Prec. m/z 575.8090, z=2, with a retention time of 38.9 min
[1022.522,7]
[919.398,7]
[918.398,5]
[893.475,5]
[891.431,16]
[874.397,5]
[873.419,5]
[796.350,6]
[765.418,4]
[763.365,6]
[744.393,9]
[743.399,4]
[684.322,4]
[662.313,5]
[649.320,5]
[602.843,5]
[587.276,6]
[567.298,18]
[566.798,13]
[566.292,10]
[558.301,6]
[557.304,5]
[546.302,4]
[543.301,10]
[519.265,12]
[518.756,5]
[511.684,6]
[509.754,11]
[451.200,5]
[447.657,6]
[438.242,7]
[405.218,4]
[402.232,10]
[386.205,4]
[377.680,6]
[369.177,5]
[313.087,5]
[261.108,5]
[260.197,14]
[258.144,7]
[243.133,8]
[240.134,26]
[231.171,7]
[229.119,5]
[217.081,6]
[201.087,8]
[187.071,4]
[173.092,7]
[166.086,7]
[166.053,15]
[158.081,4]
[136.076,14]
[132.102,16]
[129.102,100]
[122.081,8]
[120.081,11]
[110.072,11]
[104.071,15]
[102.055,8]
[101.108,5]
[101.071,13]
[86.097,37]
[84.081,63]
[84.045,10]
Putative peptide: KEQFETQKL [high]
Elemental formula: C51H83N13O17
Protein's organism: Homo sapiens
Observed mass: 1149.603 Da
Order taken from the database: F4-E5
Ion assignments:
| m/z | ion |
|---|---|
| 132.10 | y1 |
| 260.20 | y2 |
| 765.42 | y6 |
| 893.48 | y7 |
| 1022.52 | y8 |
| 258.14 | b2 |
| 386.21 | b3 |
| 662.31 | b5 |
| 763.37 | b6 |
| 891.43 | b7 |
| 438.24 | y7-H2O 2+ |
| 240.13 | b2-H2O |
| 369.18 | b3-NH3 |
| 873.42 | b7-H2O |
| 874.40 | b7-NH3 |
| 101.11 | a1 |
| 566.80 | parent-H2O 2+ |
| 567.30 | parent-NH3 2+ |
| 84.05 | imm. E-H2O |
| 84.08 | imm. K-NH3 |
| 86.10 | imm. L/I |
| 101.07 | imm. Q |
| 102.06 | imm. E |
| 120.08 | imm. F |

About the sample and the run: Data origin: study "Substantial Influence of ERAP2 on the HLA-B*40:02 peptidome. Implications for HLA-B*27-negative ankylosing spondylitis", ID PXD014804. Sample origin: Homo sapiens. The sample: strain: HMy2.C1R transfected with HLA-B*40:02; material: B lymphoblastoid cells; extract: HLA class I-bound peptides (W6/32 immunoaffinity, acid elution). No digest: the peptides were measured without adding a protease. Mass spectrometer Q Exactive, fragmentation HCD.